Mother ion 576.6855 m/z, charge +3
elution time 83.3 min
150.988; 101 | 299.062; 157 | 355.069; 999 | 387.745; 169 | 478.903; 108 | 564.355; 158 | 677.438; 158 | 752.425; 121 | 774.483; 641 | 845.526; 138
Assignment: LQSLLNTLAPLLLYR - 90%
Modified residues: none; Elemental formula: C81H138N20O21; Precursor mass error: +0.1 ppm; Bonds covered: 4 of 14
Peak identities: {"774.483": "y6+", "387.745": "y6++", "677.438": "y5+", "564.355": "y4+", "845.526": "y7+", "752.425": "b7-H2O+"}

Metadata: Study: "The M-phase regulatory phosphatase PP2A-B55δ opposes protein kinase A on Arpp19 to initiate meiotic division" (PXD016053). The sample was prepared from Xenopus laevis. The enzyme used for digestion was trypsin. Recorded on Q Exactive Plus.